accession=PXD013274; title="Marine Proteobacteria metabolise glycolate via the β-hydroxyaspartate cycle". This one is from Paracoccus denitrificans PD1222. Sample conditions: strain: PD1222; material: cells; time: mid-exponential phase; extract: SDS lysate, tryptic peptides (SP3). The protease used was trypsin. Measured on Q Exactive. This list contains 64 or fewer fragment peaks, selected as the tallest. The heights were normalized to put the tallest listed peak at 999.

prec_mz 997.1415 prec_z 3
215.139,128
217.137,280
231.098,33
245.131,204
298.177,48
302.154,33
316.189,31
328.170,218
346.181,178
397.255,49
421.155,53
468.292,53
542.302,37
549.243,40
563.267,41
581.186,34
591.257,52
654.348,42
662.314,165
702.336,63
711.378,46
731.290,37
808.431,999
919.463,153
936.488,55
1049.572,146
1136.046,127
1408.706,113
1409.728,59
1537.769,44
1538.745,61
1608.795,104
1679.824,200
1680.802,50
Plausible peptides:
1) MLTLTC(cam)PYC(cam)GIAAEETELQPGGEAHLK: 99%
Calculated mass: 2988.4031 Da; Precursor error: -0.1 ppm; Backbone bonds with an ion: 11 of 26; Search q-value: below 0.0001; Source protein: Sarcosine oxidase, delta subunit, heterotetrameric (Pden_0514, A1AZD2); Protein positions: 1-27; Protein's organism: Paracoccus denitrificans; Stretches of unproven order: M1-L2, L4-I11, A13-E14, E15-E17, G21-E23, H25-K27
What each peak is:
y3: 397.255
y4: 468.292
y7: 711.378
y8: 808.431
y9: 936.488
y10: 1049.572
y13: 1408.706
y15: 1608.795
y16: 1679.824
b2: 245.131
b3: 346.181
y9-NH3: 919.463
b3-H2O: 328.170
b5-H2O: 542.302
b6-H2O: 702.336
a2: 217.137
internal LT: 215.139
internal ET: 231.098
internal C(cam)PY: 421.155
internal PGGEAH: 549.243
internal C(cam)PYC(cam): 581.186
internal PYC(cam)GI: 591.257